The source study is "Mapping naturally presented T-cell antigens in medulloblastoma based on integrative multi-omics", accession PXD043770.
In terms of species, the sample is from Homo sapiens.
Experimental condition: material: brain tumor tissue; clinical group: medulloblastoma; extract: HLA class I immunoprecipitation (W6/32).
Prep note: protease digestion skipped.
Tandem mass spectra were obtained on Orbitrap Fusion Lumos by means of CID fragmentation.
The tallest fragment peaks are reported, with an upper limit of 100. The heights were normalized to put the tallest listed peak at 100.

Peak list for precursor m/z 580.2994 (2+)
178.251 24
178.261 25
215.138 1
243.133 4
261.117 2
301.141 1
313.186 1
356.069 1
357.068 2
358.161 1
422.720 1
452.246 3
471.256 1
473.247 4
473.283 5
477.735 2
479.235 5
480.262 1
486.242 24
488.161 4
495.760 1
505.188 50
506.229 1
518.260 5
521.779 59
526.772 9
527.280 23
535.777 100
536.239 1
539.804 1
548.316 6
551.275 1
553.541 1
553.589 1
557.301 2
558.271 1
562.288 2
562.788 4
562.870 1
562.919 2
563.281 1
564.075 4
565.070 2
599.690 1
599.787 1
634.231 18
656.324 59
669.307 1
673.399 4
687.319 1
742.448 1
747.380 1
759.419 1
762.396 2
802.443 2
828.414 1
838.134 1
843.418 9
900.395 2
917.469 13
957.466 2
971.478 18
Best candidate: IEDEVTRQVA, firm
Formula: C48H82N14O19; Share of listed intensity explained: 37%; Bond coverage: 7 of 9; Order not fixed by the main ion series: I1-E2, V5-T6
Labelled peaks:
215.138,a_2
243.133,b_2
358.161,b_3
473.283,y_4
477.735,b_8-NH3 2+
486.242,b_8 2+
526.772,b_9-H2O 2+
535.777,b_9 2+
557.301,y_5-NH3
669.307,b_6-H2O
673.399,y_6
687.319,b_6
802.443,y_7
843.418,b_7
917.469,y_8
971.478,b_8